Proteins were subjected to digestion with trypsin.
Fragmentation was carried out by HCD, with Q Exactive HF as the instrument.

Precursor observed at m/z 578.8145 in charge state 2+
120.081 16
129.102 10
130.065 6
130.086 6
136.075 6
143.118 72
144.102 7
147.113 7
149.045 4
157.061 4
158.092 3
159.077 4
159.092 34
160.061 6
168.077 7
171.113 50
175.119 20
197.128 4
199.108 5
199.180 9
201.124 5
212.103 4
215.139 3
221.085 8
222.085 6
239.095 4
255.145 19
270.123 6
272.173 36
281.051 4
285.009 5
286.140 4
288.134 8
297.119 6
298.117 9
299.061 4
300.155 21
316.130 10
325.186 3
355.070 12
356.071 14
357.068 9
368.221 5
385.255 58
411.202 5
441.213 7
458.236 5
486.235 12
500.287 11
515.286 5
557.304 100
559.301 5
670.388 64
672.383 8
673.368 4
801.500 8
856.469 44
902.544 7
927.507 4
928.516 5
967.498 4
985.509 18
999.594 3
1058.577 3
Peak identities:
| m/z | ion |
|---|---|
| 158.092 | y1-NH3 |
| 175.119 | y1 |
| 201.124 | a2 |
| 255.145 | y2-NH3 |
| 272.173 | y2 |
| 385.255 | y3 |
| 928.516 | y8 |
Top hit: IDDDTVILPR (high, 90%)
Modified residues: none | Precursor error: +0.8 ppm | Share of listed intensity explained: 17% | Backbone bonds with an ion: 4 of 9 | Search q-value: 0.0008 | Residues the ladder does not order: I1-D2, D3-I7